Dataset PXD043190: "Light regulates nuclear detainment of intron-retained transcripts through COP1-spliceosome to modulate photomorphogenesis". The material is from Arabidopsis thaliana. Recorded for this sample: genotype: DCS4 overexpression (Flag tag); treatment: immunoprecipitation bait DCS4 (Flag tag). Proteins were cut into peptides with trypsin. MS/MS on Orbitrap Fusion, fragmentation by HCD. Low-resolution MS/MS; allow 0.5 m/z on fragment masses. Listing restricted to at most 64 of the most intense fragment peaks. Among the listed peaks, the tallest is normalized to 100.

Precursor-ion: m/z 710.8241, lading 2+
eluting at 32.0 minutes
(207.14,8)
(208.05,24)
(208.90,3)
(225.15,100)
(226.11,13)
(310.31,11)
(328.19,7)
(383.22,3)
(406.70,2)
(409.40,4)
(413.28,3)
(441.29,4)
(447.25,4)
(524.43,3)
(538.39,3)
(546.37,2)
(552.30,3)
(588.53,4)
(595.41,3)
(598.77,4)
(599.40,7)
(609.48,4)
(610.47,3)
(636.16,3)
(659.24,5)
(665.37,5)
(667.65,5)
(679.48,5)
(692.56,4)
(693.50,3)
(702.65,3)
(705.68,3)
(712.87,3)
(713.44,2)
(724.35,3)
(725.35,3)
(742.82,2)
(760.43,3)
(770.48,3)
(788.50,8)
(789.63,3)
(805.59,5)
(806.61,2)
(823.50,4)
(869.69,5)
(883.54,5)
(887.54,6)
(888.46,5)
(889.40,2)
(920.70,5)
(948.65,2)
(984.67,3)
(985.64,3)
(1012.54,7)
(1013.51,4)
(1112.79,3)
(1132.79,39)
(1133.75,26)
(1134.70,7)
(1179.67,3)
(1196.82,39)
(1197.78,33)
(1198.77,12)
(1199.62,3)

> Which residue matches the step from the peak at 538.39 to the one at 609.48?
A gap of 71.09 fits alanine (A), residue mass 71.04.

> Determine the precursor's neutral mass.
1419.634 Da; that is (m/z − 1.00728) times 2.

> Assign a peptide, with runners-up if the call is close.
SHPDDIM[Oxidation]AEVYK
Confidence: firm

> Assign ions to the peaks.
207.14 b2-H2O
208.05 b2-NH3
225.15 b2
310.31 y2
524.43 a5
538.39 y4
552.30 b5
609.48 y5
665.37 b6
869.69 y7
883.54 b8
1012.54 b9
1013.51 b9 isotope
1179.67 y10-NH3
1196.82 y10
1197.78 y10 isotope

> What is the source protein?
Cathepsin B-like protease 2 (CATHB2, Q93VC9), residues 245 to 256 (other genes whose proteins hold it: 1).

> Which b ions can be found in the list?
b2, b5, b6, b8 and b9.

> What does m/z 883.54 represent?
m/z 883.54 corresponds to b8, i.e. the first 8 residues (SHPDDIMA), charge 1+.